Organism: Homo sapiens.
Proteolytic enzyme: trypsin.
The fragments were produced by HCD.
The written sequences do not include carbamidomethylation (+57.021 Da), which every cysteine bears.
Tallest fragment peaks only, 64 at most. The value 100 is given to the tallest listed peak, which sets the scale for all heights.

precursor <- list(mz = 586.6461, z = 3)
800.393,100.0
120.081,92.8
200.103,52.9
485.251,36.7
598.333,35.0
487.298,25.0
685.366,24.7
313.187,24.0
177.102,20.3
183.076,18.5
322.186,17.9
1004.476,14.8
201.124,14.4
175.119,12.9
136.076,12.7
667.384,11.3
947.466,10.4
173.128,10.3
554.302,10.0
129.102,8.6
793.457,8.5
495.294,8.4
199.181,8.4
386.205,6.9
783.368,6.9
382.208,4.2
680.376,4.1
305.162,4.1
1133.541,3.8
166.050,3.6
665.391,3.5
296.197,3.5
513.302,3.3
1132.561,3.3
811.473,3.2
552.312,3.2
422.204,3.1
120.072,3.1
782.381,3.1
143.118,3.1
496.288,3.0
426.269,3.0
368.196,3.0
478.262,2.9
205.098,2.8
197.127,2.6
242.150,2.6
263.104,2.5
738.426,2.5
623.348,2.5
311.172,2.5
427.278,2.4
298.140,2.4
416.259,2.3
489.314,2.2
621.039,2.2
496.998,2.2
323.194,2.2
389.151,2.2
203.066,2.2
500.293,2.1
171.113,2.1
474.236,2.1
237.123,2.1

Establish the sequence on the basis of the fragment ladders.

The precursor m/z of 586.6461 at charge 3+ translates to a neutral mass of 1756.916 Da.

From the C-terminus, the y series, with water plus one proton (19.018) as its origin:
y1 175.119: +156.101 = R
y2 322.186: +147.067 = F
y3 485.251: +163.065 = Y
y4 598.333: +113.082 = L/I
y5 685.366: +87.033 = S
y6 800.393: +115.027 = D
y7 947.466: +147.073 = F
y8 1004.476: +57.010 = G
Between the last y ion and the whole peptide (MH+): 753.45 = an open gap

From the N-terminus, the b series, with one proton (1.007) as its origin:
b2 200.103: +199.096 = a mass that would fit A + Q
b3 313.187: +113.084 = L/I
b4 426.269: +113.082 = L/I
b5 513.302: +87.033 = S
b 811.473: +298.171 = an open gap

Across the two ladders, b 513.302 to the complement of y 1004.476: 241.15 = a mass that would fit L/I + Q

Putting the steps together: [199.096]LLS[241.15]GFDSLYFR. This is not a full sequence. Any L could be I.

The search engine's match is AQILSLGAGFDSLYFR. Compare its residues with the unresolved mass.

199.096: AQ, 199.096 by calculation
241.15: LGA, 241.143 by calculation
The peptide's calculated mass is 1756.915 Da.

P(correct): 99%
Peak assignments: {"imm. F": 120.08, "imm. Y": 136.08, "int LG-CO": 143.12, "int LG": 171.11, "int LS-CO": 173.13, "y1+": 175.12, "int GF-CO": 177.10, "b2-NH3+": 183.08, "b2+": 200.10, "int LS": 201.12, "int DS": 203.07, "int GF": 205.10, "int QI": 242.15, "int FD": 263.10, "y2-NH3+": 305.16, "b3+": 313.19, "y2+": 322.19, "b4+": 426.27, "y7++": 474.24, "y3+": 485.25, "b5-H2O+": 495.29, "b5+": 513.30, "y4+": 598.33, "b7-H2O+": 665.39, "y5+": 685.37, "y6-H2O+": 782.38, "y6-NH3+": 783.37, "b9-H2O+": 793.46, "y6+": 800.39, "b9+": 811.47, "y7+": 947.47, "y8+": 1004.48}